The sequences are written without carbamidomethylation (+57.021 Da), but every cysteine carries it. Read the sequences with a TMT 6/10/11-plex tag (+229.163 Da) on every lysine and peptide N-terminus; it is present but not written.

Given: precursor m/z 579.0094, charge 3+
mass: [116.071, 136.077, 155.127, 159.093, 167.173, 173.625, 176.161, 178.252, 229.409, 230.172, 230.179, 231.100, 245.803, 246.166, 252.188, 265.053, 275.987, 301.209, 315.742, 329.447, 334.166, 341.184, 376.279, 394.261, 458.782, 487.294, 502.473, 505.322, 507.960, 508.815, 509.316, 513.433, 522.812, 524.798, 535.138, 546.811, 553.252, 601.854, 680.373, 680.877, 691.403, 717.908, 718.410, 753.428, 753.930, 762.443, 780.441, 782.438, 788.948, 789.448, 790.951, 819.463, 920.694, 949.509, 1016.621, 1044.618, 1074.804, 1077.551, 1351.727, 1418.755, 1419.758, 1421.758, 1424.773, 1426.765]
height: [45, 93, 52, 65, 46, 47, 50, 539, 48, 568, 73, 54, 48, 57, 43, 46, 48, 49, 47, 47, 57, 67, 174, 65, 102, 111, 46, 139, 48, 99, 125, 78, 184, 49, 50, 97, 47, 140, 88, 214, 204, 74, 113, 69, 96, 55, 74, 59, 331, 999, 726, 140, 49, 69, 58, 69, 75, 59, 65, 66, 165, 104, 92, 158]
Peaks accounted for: y1 +K at 376.28, y2 +E at 505.32, y3 +W at 691.40, y4 +A at 762.44, y5 +G at 819.46, y7 +EE at 1077.55, y8++ +K at 717.91, b1 +A at 301.21, b3++ +KE at 394.26, b4++ +E at 458.78, b5++ +G at 487.29, b6 +A at 1044.62, b6++ at 522.81, b8++ +WE at 680.37, a6 at 1016.62, immonium W at 159.09, intact tag at 230.17, y8++ 13C at 718.41
Rank 1: AKEEGAWEK (99%)
Modified residues: only the fixed ones; Elemental formula: C70[13C]12H130N15[15N]3O22; Theoretical neutral mass: 1733.9921 Da; Precursor error: +8.2 ppm; Protein match: Addiction module antitoxin, RelB/DinJ family (Dhaf_0577, B8FUZ7); Residues: 80-88; Protein's organism: Desulfitobacterium hafniense; Precursor neutral mass: 1734.006 Da; Order taken from the database: none

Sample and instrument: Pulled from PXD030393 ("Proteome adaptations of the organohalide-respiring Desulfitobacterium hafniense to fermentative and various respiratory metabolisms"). The sample was obtained from Desulfitobacterium hafniense DCB-2. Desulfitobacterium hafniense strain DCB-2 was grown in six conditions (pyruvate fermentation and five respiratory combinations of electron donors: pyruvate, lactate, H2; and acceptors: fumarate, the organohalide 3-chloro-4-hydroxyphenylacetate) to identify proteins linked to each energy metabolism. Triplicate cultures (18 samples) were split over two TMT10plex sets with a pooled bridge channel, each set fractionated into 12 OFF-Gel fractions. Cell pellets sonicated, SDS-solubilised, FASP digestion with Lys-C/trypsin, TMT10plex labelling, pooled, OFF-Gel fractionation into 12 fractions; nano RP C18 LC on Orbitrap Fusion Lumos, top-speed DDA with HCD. Recorded for this sample: strain: DCB-2; material: cells; extract: OFF-Gel peptide fraction; fraction: 03. Digested with trypsin. These are HCD spectra acquired on Orbitrap Fusion Lumos.